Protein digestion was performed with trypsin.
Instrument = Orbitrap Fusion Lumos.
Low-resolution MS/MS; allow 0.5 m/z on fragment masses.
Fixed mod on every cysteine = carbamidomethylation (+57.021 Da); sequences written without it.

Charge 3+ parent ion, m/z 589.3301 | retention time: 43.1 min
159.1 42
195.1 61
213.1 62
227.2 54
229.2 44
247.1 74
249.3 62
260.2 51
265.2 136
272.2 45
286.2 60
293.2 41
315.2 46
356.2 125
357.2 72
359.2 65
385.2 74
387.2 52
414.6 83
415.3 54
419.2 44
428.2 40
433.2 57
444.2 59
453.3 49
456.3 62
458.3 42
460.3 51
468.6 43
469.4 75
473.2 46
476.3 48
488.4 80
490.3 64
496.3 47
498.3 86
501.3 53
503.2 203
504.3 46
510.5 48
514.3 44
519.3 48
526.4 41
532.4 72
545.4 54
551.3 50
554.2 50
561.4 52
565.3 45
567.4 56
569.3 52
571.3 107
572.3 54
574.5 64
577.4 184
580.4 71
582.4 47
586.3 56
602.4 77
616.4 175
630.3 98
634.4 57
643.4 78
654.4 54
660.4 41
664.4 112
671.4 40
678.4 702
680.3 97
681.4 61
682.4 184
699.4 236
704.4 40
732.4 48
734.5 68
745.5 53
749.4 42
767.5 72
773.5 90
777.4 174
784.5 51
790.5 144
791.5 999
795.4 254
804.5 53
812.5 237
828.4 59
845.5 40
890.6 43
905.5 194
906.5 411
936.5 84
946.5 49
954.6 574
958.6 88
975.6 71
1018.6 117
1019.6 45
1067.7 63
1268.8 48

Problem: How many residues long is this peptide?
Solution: Residue count: 16.

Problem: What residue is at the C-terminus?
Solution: Lysine, symbol K.

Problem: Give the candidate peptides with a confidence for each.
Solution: LGDVLSNLYLTSMVLK - secure, 99%

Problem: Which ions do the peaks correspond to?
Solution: y2 at 260.2, y3 at 359.2, y4 at 490.3, y5 at 577.4, y6 at 678.4, y7 at 791.5, y8 at 954.6, y9 at 1067.7, y11 at 1268.8, b3 at 286.2, b4 at 385.2, b5 at 498.3, b7 at 699.4, b8 at 812.5, b9 at 975.6, b13^2 at 704.4, y6-18 at 660.4, y7-18 at 773.5, y8-18 at 936.5, b6-18 at 567.4, b9-17 at 958.6, b7-17 or y12-18^2 at 682.4

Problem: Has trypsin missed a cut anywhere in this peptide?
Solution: The peptide contains none.

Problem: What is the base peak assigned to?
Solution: The signal at m/z 791.5 is annotated y7: the last 7 residues (LTSMVLK), charge 1+.

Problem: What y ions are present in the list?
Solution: y2, y3, y4, y5, y6, y7, y8, y9 and y11.